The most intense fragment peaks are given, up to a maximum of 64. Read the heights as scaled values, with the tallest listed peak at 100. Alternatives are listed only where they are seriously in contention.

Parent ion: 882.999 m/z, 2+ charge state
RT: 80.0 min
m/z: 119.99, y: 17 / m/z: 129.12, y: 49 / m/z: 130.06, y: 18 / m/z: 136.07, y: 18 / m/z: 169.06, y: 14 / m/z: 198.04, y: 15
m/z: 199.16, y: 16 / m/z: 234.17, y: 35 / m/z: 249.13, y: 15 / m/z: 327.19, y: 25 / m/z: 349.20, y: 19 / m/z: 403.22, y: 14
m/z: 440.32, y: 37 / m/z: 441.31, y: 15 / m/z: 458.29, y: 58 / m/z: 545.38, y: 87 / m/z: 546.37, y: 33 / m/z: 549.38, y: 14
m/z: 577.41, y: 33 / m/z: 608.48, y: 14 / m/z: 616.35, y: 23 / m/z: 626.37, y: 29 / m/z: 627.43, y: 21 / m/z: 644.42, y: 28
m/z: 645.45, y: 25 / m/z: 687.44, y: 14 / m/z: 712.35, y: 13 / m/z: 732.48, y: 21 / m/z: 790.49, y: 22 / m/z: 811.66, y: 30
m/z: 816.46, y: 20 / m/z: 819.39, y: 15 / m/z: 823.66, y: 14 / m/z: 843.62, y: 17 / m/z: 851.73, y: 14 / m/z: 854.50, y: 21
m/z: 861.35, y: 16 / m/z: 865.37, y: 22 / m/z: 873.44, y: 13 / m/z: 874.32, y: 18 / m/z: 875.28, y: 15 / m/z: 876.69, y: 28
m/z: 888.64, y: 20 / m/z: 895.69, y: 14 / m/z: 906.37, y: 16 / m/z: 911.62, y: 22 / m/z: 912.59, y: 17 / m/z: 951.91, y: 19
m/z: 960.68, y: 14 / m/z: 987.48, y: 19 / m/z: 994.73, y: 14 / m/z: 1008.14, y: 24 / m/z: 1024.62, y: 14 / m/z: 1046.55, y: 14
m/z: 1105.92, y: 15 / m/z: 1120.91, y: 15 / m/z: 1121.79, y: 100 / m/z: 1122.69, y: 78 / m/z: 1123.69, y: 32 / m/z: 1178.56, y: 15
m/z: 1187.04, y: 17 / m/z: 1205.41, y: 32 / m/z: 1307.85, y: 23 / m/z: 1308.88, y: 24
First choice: ESKLWPLGPVIPVDSK (0.99)
Modified residues: none; Chemical formula: C83H133N19O23; Monoisotopic mass: 1763.9822 Da; Explained intensity: 46%; Bond coverage: 6 of 15; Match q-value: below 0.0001; Order taken from the database: E1-L4, L7-I11, P12-V13, S15-K16
Annotation: 1121.79 y11, 545.38 y5, 1122.69 y11+i, 458.29 b4, 129.12 y1-H2O, 440.32 b4-H2O, 234.17 y2, 546.37 y5+i, 626.37 b5-H2O, 644.42 b5, 327.19 b3-H2O, 616.35 a5, 1307.85 y12, 911.62 y9 or b8, 854.50 b7 or y8, 349.20 y3, 874.32 prec-H2O^2, 199.16 b2-H2O, 1024.62 y10

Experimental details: Taxon: Toxoplasma gondii. For digestion, trypsin was used. The peptides were measured on Orbitrap Eclipse. Low-resolution MS/MS; allow 0.5 m/z on fragment masses.